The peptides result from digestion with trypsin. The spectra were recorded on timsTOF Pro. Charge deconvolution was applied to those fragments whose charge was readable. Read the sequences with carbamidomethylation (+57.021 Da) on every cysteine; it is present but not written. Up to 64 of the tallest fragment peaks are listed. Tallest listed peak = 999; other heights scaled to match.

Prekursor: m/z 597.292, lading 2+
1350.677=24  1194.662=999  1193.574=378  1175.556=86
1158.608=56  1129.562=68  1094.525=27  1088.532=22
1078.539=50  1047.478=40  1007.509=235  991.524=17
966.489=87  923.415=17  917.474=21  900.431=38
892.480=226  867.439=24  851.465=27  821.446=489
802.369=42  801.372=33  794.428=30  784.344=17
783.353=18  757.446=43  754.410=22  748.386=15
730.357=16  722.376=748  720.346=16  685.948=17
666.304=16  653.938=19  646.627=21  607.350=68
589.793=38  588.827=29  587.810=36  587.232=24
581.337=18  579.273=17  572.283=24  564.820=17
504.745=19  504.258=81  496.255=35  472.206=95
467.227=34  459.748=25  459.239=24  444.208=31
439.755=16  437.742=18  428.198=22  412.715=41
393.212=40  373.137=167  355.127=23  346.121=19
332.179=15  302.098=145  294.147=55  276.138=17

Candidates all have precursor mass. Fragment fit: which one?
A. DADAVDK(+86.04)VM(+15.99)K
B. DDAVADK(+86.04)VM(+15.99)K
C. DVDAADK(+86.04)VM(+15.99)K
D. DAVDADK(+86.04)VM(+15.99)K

Candidate A: DADAVDK(+86.04)VM(+15.99)K.

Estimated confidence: high, 90%
Fragment annotation: {"722.38": "y5", "821.45": "y6", "1193.57": "prec", "1007.51": "y8", "892.48": "y7", "373.14": "b4", "302.10": "b3", "472.21": "b5", "504.26": "y8++", "607.35": "y4", "294.15": "y2", "1078.54": "y9", "757.45": "y6-CH4SO", "1047.48": "b9", "393.21": "y3", "900.43": "b8", "801.37": "b7", "444.21": "a5", "587.23": "b6", "355.13": "b4-H2O", "783.35": "b7-H2O", "437.74": "y7-H2O++", "784.34": "b7-NH3", "276.14": "y2-H2O"}